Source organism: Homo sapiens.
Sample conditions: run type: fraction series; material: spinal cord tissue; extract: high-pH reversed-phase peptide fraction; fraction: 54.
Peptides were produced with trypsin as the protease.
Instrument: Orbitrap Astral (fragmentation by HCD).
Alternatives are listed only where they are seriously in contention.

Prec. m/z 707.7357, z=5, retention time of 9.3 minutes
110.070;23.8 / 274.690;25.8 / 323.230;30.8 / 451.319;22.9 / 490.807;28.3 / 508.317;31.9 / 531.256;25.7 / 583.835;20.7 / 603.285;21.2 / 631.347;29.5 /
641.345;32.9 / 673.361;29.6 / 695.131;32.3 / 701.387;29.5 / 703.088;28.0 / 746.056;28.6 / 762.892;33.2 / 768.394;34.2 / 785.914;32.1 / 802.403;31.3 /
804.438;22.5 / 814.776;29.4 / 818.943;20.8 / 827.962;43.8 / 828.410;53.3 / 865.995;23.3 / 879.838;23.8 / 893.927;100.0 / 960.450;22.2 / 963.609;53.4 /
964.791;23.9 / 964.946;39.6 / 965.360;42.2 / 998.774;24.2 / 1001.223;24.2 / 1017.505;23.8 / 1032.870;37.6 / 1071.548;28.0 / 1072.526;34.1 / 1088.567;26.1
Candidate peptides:
1) (+304.21)-K(+304.21)QDDADQDMMMAGMASQAAQEAEINAR: high, 90%
Modified residues: a TMTpro tag on the N-terminus and a TMTpro tag on K1
Molecular formula: C130[13C]14H238N38[15N]4O52S4
Precursor error: -2.3 ppm
Bonds covered: 9 of 26
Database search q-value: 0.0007
Observed mass: 3533.642 Da
Stretches of unproven order: K1-D3, D4-A5, Q7-D8, M11-Q17, A18-Q20, A22-R27
Annotated peaks:
  673.361 y6
  802.403 y7
  1072.526 y10
  490.807 b3^2+
  583.835 b5^2+
  641.345 b6^2+
  762.892 b8^2+
  828.410 b9^2+
  893.927 b10^2+